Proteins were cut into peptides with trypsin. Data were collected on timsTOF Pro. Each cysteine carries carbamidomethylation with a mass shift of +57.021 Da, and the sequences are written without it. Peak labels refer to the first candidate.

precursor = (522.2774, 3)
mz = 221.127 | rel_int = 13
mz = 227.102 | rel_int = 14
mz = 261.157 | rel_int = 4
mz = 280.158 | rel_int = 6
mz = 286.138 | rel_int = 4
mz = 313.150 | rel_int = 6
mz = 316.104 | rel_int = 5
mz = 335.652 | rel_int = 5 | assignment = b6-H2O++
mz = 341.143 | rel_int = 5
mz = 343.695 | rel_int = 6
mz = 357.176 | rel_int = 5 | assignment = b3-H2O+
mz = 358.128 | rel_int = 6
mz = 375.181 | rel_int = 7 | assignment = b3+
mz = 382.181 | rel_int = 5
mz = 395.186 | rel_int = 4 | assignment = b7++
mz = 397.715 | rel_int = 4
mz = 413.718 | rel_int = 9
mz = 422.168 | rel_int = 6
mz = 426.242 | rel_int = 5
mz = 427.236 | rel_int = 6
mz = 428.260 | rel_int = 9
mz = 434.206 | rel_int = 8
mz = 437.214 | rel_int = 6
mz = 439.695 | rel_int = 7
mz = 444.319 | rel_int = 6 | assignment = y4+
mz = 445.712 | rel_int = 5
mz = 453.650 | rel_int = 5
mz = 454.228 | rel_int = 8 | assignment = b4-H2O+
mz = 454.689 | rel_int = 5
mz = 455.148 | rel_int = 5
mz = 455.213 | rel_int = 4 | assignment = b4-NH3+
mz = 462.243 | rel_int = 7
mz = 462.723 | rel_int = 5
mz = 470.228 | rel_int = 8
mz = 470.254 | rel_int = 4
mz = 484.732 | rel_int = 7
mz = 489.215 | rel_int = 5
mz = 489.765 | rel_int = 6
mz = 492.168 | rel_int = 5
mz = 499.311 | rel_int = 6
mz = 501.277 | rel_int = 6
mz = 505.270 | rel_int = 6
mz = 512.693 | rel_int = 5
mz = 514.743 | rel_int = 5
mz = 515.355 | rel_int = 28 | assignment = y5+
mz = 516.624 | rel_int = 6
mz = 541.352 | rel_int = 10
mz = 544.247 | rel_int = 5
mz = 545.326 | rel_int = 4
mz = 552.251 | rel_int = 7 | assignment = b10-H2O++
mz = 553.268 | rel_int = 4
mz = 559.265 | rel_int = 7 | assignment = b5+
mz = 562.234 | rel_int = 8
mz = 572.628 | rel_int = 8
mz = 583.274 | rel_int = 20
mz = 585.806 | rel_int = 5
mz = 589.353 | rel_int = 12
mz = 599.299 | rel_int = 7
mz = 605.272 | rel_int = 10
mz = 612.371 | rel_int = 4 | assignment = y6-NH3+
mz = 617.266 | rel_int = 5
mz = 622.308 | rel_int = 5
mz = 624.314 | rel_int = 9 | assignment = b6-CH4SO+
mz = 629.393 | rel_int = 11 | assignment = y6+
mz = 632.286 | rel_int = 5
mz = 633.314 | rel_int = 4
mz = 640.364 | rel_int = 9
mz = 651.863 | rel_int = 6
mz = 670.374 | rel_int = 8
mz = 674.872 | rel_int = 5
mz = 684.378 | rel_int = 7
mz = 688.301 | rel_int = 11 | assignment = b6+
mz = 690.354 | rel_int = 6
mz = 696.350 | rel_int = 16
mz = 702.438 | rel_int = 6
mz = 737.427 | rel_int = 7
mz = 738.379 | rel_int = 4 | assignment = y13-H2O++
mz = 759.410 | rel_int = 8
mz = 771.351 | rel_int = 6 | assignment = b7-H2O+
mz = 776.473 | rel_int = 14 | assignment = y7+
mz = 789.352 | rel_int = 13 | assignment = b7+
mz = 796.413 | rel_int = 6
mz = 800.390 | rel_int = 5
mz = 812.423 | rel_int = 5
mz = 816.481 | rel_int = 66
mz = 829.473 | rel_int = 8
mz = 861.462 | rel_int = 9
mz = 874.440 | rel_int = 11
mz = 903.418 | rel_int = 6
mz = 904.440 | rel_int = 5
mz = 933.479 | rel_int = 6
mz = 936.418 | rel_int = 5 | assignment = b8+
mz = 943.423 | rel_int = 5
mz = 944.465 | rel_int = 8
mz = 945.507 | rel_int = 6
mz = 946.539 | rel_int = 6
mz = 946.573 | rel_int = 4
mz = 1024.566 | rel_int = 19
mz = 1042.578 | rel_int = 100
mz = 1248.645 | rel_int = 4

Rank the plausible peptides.
1) AM[+15.9949]RPSETFNAIIAK 0.99

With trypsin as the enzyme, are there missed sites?
The peptide contains none.

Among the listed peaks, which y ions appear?
y4, y5, y6 and y7.